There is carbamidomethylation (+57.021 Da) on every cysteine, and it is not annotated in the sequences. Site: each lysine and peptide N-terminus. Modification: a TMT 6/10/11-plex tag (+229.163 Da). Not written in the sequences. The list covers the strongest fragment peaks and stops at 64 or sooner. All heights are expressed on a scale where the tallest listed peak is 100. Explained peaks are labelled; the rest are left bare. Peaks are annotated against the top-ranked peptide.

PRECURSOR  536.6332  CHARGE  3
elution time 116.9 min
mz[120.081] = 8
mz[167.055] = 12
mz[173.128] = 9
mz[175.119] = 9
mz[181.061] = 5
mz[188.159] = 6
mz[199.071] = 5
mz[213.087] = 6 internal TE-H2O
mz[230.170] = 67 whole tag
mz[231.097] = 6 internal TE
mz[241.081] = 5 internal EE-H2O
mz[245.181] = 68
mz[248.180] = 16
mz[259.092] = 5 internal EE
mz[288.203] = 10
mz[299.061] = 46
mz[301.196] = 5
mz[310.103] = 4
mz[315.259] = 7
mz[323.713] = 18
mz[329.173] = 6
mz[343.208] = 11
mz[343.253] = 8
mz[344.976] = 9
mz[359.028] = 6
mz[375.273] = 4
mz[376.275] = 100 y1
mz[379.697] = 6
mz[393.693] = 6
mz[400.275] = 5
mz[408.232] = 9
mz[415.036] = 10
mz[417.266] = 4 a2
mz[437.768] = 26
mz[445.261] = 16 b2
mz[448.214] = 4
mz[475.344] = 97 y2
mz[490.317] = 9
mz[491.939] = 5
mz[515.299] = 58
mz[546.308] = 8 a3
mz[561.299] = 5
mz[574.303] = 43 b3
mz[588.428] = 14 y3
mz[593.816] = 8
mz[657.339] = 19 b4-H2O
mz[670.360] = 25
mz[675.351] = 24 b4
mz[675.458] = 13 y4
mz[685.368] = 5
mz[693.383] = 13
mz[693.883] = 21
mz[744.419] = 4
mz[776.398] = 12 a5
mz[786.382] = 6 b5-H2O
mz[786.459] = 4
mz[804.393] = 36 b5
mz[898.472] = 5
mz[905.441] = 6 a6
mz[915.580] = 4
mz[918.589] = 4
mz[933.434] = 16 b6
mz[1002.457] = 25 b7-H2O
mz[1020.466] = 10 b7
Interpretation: NTETEESLVK
Probability correct: 99%
Molecular formula: C63[13C]8H120N14[15N]2O25 | Bond coverage: 8 of 9 | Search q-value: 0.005 | Protein's organism: Homo sapiens

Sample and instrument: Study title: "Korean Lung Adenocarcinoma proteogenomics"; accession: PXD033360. organism=Homo sapiens. Sample details: material: lung tissue; clinical group: never-smoker lung adenocarcinoma without EGFR or ALK alteration; extract: tryptic peptides, high-pH reversed-phase fraction, global proteome; fraction: 17. The proteins had been digested by trypsin. Instrument used: Q Exactive. Fragmentation used: HCD.